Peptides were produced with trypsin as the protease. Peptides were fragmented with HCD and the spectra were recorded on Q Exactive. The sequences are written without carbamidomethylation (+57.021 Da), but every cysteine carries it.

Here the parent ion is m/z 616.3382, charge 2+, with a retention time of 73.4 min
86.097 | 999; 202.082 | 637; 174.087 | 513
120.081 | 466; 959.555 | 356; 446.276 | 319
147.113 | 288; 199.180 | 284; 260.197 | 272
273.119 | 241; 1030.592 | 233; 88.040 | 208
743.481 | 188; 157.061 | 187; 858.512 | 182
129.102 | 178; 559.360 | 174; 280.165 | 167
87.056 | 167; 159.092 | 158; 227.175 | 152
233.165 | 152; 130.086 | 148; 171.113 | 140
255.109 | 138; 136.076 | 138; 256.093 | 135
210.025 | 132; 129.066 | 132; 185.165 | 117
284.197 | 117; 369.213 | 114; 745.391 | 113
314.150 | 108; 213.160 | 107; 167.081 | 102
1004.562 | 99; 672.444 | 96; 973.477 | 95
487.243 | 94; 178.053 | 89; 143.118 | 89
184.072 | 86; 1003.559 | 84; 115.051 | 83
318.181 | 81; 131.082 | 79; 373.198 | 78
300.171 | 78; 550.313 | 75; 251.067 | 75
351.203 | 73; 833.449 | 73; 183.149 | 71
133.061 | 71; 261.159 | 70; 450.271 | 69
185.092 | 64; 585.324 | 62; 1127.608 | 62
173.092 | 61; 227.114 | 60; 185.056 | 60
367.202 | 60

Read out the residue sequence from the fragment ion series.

Precursor at m/z 616.3382 and 2+, hence neutral mass 1230.662 Da.

y ladder, starting at 19.018 for water plus a proton, read from the C-terminus:
y1 147.113: +128.095 = K
y2 260.197: +113.084 = L/I
y3 446.276: +186.079 = W
y4 559.360: +113.084 = L/I
y5 672.444: +113.084 = L/I
y6 743.481: +71.037 = A
y7 858.512: +115.031 = D
y8 959.555: +101.043 = T
y9 1030.592: +71.037 = A
Intact peptide (MH+) less the final y ion: 201.08 = a gap that could be N + S

From a start of one proton (1.007), the b ions read from the N-terminal end:
b2 202.082: +201.075 = a gap that could be N + S
b3 273.119: +71.037 = A

From these steps alone: [201.075 Da]ATDALLWLK. Leu and Ile weigh the same, so both are written L.

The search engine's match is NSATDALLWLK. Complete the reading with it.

- NS: calculated 201.075, observed 201.075
Peptide mass: 1230.661 Da (calculated).

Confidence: secure, 99%
Annotation: y(1) at 147.113, y(2) at 260.197, y(3) at 446.276, y(4) at 559.360, y(5) at 672.444, y(6) at 743.481, y(7) at 858.512, y(8) at 959.555, y(9) at 1030.592, b(2) at 202.082, b(3) at 273.119, y(1)-H2O at 129.102, y(1)-NH3 at 130.086, y(10)-H2O++ at 550.313, b(2)-H2O at 184.072, b(2)-NH3 at 185.056, b(3)-H2O at 255.109, b(3)-NH3 at 256.093, a(1) at 87.056, a(2) at 174.087, internal-AT at 173.092, internal-LL-CO at 199.180, internal-LL at 227.175, internal-LW at 300.171, immonium L/I at 86.097, immonium D at 88.040, immonium W at 159.092